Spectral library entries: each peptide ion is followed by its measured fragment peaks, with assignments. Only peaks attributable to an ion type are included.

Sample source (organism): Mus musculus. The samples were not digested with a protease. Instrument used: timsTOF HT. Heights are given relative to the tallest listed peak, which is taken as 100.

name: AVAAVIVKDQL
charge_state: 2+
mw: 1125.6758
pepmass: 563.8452
peak_list:
  242.149: 9  # b3
  244.129: 9  # KD internal
  313.187: 24  # b4
  341.216: 16  # VAAV internal
  384.261: 10  # a5
  399.243: 11  # y7-NH3²⁺
  407.758: 8  # y7²⁺
  412.256: 11  # b5
  456.284: 8  # IVKD internal
  486.253: 8  # y4-NH3
  503.281: 59  # y4
  525.333: 5  # b6
  584.334: 31  # y5-H2O
  585.323: 5  # y5-NH3
  602.349: 91  # y5
  698.405: 13  # y6-NH3
  715.436: 100  # y6
  796.491: 7  # y7-H2O
  814.513: 19  # y7
  867.523: 7  # b9
  885.529: 6  # y8
  938.562: 6  # y9-H2O
  939.556: 9  # y9-NH3
  956.575: 12  # y9
Posterior probability: 0.99

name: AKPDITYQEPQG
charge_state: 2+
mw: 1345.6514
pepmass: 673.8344
peak_list:
  284.123: 10  # y3-NH3
  301.153: 39  # y3
  430.193: 6  # y4
  459.236: 5  # b8²⁺
  525.302: 17  # b5
  572.287: 5  # b10²⁺
  636.319: 5  # b11²⁺
  664.825: 5  # p-H2O²⁺
  718.334: 8  # PDITYQ internal
  789.407: 5  # b7
  917.468: 19  # b8
  918.428: 5  # y8-NH3
  1018.521: 5  # a9
  1029.486: 5  # b9-NH3
  1046.514: 100  # b9
  1147.537: 7  # y10
  1148.531: 8  # y10+i
Posterior probability: 0.99